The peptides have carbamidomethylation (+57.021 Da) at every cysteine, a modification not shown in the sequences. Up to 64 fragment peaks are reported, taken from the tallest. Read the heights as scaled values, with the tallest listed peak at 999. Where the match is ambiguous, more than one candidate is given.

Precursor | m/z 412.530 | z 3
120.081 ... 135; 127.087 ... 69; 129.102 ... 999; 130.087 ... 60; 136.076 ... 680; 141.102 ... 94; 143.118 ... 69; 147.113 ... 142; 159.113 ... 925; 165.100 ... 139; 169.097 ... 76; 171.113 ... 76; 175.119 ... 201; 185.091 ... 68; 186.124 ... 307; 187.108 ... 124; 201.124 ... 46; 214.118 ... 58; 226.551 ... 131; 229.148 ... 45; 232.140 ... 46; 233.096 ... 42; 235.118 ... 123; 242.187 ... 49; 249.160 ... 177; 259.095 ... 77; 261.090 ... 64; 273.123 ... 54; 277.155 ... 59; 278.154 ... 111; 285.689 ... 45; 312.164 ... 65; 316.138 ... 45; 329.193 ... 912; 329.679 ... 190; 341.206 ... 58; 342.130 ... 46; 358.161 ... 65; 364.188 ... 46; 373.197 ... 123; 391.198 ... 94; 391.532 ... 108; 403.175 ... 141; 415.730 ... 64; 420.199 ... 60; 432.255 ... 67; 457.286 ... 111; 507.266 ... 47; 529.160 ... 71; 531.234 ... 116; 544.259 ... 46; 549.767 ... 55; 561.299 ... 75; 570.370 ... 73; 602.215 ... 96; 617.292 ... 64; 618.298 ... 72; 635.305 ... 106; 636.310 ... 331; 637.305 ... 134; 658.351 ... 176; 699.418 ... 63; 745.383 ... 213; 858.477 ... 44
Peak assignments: y3^2+ (165.100) | y1 (175.119) | y4^2+ (229.148) | y2 (232.140) | a2 (233.096) | b2 (261.090) | y5^2+ (285.689) | y3-NH3 (312.164) | y3 (329.193) | y6-H2O^2+ (341.206) | parent-CH4SO^3+ (391.198) | parent-CH4SO^3+ isotope (391.532) | y4 (457.286) | b9^2+ (531.234) | y9-NH3^2+ (544.259) | y5 (570.370) | b5-CH4SO (602.215) | y6 (699.418)
Proposed sequence: MEEM[Oxidation]ELKPGR - leaning; or M[Oxidation]EEMELKPGR - doubtful
Positional isomers that this scan does not fully resolve.
From protein: Polyamine aminopropyltransferase (speE, H9UE58) | Position in protein: 1-10 | Species: Fervidobacterium pennivorans | Precursor neutral mass: 1234.568 Da
Looks chimeric with: NVYLSPEERK/3 at m/z 412.22, with y1 (147.113) | b2 (214.118) | y3 (432.255) | y4 (561.299) | y5 (658.351) | y6 (745.383)

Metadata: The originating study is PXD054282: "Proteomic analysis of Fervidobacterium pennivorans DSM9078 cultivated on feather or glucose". The sample was sourced from Fervidobacterium pennivorans DSM 9078. Proteins were proteolysed with trypsin. Analysis was carried out on Orbitrap Exploris 480.